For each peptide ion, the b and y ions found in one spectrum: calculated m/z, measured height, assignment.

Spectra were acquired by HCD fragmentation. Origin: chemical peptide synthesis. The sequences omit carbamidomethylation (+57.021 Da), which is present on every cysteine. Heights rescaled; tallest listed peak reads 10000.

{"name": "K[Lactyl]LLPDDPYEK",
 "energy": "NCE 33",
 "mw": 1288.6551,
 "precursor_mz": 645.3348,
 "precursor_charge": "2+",
 "moz": [147.113,276.155,314.207,427.292,432.193,439.219,488.735,536.271,651.298,754.398,766.325,863.378,976.462,1089.546],
 "y": [752,973,5654,4810,784,459,239,8667,1676,214,659,10000,4961,886],
 "assignment": ["y1","y2","b2","b3","y7^2","y3","y8^2","y4","y5","b6","y6","y7","y8","y9"]}

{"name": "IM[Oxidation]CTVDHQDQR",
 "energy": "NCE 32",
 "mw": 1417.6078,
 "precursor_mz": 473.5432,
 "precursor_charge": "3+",
 "moz": [175.119,261.127,303.178,342.165,399.678,418.204,449.212,499.736,546.263,653.269,683.322,798.349,897.417,998.465],
 "y": [1406,1044,10000,1666,657,1273,1025,1141,2195,61,2081,1693,1042,748],
 "assignment": ["y1","b2","y2","y5^2","y6^2","y3","y7^2","y8^2","y4","y10^2","y5","y6","y7","y8"]}

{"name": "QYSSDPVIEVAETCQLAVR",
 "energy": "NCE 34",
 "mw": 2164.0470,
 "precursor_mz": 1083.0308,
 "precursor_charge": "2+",
 "moz": [175.119,274.187,292.129,345.224,379.161,581.220,586.367,746.398,847.445,976.488,1047.525,1146.594,1189.573,1275.636,1388.720,1487.789,1584.841,1699.868,1786.900,1873.932],
 "y": [2991,457,2023,1268,1045,774,540,972,3101,2671,6855,5503,522,9624,6431,1311,10000,702,679,609],
 "assignment": ["y1","y2","b2","y3","b3","b5","y5","y6","y7","y8","y9","y10","b11","y11","y12","y13","y14","y15","y16","y17"]}

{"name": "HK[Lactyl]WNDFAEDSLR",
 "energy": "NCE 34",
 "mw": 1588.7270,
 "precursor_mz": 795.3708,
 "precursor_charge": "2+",
 "moz": [175.119,288.203,338.182,375.235,490.262,524.262,619.305,690.342,837.410,900.400,952.437,971.437,1066.480,1215.506,1252.559,1452.675],
 "y": [3284,352,9326,3708,862,518,578,1080,3132,264,1095,350,3704,447,10000,2708],
 "assignment": ["y1","y2","b2","y3","y4","b3","y5","y6","y7","b6","y8","b7","y9","b9","y10","y11"]}